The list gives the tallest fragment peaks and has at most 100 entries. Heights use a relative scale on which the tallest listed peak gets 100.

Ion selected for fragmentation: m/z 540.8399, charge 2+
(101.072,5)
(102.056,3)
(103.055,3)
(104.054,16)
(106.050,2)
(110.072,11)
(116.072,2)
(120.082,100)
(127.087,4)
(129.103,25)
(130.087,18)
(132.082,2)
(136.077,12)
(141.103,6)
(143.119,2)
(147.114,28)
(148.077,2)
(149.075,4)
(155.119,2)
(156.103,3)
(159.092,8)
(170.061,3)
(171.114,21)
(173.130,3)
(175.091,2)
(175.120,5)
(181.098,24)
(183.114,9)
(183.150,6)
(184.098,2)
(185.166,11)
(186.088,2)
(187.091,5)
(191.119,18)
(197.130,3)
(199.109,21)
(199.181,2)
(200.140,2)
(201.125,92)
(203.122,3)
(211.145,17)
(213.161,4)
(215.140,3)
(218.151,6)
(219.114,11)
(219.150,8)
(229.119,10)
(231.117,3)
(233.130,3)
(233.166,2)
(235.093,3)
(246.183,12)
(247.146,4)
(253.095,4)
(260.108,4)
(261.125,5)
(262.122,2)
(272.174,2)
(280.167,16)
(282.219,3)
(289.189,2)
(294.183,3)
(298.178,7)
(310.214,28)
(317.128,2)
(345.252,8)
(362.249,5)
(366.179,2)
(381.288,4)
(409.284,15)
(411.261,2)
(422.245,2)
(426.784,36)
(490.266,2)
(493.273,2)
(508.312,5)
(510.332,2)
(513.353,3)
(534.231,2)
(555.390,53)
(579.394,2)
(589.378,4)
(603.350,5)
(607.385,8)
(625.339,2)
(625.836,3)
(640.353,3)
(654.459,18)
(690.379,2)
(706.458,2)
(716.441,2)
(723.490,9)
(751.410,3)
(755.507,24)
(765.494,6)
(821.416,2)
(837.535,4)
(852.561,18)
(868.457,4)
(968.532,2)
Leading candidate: DLPTVPLVVK, probability 99%
Precursor mass error: +5.7 ppm
Share of listed intensity explained: 43%
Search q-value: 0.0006
From protein: Uncharacterized protein (CAALFM_C205220CA, A0A1D8PHC5)
Measured neutral mass: 1079.665 Da
Interpreted peaks:
129.10	y1-H2O
130.09	y1-NH3
147.11	y1
201.13	a2
229.12	b2
246.18	y2
298.18	a3
310.21	int(VPL)
345.25	y3
409.28	int(VPLV)
411.26	int(LPTV)
426.78	y8^2+
555.39	y5
607.39	int(PTVPLV)
654.46	y6
755.51	y7
852.56	y8

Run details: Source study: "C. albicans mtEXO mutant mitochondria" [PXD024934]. The biological source of the sample is Candida albicans. Sample conditions: material: isolated mitochondria; extract: FASP trypsin digest. Digestion was done with trypsin. The spectra come from LTQ Orbitrap Elite, and fragmentation was by HCD.